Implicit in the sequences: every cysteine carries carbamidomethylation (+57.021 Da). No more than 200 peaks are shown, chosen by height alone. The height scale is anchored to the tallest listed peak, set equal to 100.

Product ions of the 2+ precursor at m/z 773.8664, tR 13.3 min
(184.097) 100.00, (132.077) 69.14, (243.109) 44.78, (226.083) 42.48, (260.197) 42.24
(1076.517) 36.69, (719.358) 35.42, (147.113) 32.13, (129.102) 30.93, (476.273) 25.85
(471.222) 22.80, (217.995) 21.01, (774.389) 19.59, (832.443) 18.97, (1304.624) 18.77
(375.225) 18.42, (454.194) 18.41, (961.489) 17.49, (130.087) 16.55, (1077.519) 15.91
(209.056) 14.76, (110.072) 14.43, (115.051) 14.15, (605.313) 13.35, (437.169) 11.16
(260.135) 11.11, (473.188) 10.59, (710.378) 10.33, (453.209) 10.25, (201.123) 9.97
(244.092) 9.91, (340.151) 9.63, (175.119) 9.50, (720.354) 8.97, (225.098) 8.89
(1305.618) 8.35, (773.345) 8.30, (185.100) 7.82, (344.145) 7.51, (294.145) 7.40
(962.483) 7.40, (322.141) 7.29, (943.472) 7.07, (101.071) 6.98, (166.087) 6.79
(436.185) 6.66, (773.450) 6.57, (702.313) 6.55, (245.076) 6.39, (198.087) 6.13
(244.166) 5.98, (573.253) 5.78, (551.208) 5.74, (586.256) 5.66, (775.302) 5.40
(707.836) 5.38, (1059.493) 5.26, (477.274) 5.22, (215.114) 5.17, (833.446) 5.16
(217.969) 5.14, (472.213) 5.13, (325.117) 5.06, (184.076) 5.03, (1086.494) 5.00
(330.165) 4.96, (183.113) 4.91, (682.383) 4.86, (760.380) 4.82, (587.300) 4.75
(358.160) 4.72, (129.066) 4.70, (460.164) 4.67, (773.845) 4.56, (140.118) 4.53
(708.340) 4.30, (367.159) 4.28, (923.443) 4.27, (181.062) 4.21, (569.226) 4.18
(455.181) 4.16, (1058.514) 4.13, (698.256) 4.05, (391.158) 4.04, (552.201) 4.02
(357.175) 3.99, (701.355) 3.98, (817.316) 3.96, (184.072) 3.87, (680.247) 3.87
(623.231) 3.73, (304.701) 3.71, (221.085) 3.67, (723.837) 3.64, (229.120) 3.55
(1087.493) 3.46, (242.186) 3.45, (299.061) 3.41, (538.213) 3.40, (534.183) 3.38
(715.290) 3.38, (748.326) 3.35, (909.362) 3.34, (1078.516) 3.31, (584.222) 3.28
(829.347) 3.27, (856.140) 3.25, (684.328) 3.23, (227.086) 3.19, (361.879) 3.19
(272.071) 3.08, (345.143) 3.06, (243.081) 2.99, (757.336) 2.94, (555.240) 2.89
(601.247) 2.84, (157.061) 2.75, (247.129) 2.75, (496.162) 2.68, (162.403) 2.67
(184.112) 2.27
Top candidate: NQK[Succinyl]DEINETDLK (prob. 0.99)
Mods: succinylation on K3
Chemical formula: C63H103N17O28
Explained intensity: 53%
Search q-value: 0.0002
Organism: Mus musculus
Neutral mass: 1545.718 Da
Residues whose order the peaks leave open: N1-Q2
Labelled peaks: 147.113 [y1+] | 260.197 [y2+] | 375.225 [y3+] | 476.273 [y4+] | 605.313 [y5+] | 719.358 [y6+] | 832.443 [y7+] | 961.489 [y8+] | 1076.517 [y9+] | 1304.624 [y10+] | 243.109 [b2+] | 471.222 [b3+] | 715.290 [b5+] | 129.102 [y1-H2O+] | 130.087 [y1-NH3+] | 242.186 [y2-H2O+] | 587.300 [y5-H2O+] | 943.472 [y8-H2O+] | 1059.493 [y9-NH3+] | 707.836 [y11-H2O++] | 225.098 [b2-H2O+] | 226.083 [b2-NH3+] | 453.209 [b3-H2O+] | 454.194 [b3-NH3+] | 569.226 [b4-NH3+] | 215.114 [a2+] | 201.123 [DL-CO internal] | 229.120 [DL internal] | 244.092 [NE internal] | 245.076 [DE internal] | 330.165 [TDL internal] | 340.151 [DEI-H2O internal] | 344.145 [K[Succinyl]D internal] | 345.143 [NET internal] | 357.175 [QK[Succinyl] internal] | 358.160 [DEI internal] | 455.181 [K[Succinyl]DE-H2O internal] | 473.188 [K[Succinyl]DE internal] | 601.247 [QK[Succinyl]DE internal] | 101.071 [Q immonium] | 227.086 [b2-NH3+ isotope] | 477.274 [y4+ isotope] | 708.340 [y11-H2O++ isotope] | 720.354 [y6+ isotope] | 833.446 [y7+ isotope] | 1077.519 [y9+ isotope] | 1078.516 [y9+ 2nd isotope] | 1305.618 [y10+ isotope]

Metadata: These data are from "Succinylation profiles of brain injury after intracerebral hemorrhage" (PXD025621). organism=Mus musculus. The study asks how lysine succinylation of brain proteins changes after intracerebral hemorrhage in mice. Hemorrhage was induced by collagenase injection into the left striatum, with saline-injected sham controls. Brain tissue was taken 3 days later for label-free quantitative succinylproteomics, with three biological replicates per group. The sample: strain: C57BL/6; material: brain tissue; treatment: sham (saline injection); time: 3 days after surgery; extract: succinyllysine-enriched peptides. Proteins were cut into peptides with trypsin. Mass spectrometer: Q Exactive HF. Fragmentation method: HCD.